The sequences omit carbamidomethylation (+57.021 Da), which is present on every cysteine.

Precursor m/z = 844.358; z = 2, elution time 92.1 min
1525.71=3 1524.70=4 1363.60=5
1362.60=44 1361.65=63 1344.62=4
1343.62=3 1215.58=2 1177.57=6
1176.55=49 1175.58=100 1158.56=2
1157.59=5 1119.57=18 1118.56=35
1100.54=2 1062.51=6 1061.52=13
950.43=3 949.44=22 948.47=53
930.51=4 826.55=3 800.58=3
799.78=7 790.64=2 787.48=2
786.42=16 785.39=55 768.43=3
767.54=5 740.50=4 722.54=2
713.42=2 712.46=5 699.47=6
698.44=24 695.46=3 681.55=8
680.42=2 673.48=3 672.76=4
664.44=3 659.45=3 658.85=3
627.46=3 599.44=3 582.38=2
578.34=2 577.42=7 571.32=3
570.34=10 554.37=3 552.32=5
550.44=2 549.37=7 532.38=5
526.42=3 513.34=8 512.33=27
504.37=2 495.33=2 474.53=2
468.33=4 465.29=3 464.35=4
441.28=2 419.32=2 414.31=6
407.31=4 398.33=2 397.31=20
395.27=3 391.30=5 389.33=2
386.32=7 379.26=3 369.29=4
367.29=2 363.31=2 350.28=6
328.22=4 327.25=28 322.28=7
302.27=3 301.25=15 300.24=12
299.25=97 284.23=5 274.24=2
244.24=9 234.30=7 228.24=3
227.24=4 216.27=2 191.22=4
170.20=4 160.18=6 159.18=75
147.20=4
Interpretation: YYWGGLYSWDM[+31.9898]SK, 0.90
Formula: C80H102N16O23S; Theoretical neutral mass: 1686.7024 Da; Backbone bonds with an ion: 12 of 12; Residues whose order the peaks leave open: none
Fragment assignments: y10 1175.58, a2 299.25, Imm-W 159.18, y11 1361.65, y6 785.39, y7 948.47, y11 13C 1362.60, y9 1118.56, b2 327.25, y4 512.33, y5 698.44, y7 13C 949.44, y3 397.31, y9 13C 1119.57, y6 13C 786.42, y8 1061.52, b4 570.34, y11^2 681.55, b3 513.34, y2 234.30, y5 13C 699.47, y8 13C 1062.51, a6 712.46, b4-18 552.32, y10-18 1157.59, y12 1524.70, b6 740.50, y11-17 1344.62, y7-18 930.51, y1 147.20, y11-18 1343.62, b4 13C 571.32, y3-18 379.26, y12 13C 1525.71, a5 599.44, b5 627.46, y2-18 216.27, y5-18 680.42, y3 13C 398.33, y9-18 1100.54

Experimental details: Plasma EVs isolated by size-exclusion chromatography, digested with PreOmics kit, analysed on EASY-nLC 1200 with Orbitrap Fusion Lumos, DDA, 90 min gradient. Experimental condition: material: plasma extracellular vesicles. Protease used: trypsin. MS/MS on Orbitrap Fusion Lumos, fragmentation by HCD. Fragments were measured at unit resolution, so match them within 0.5 m/z.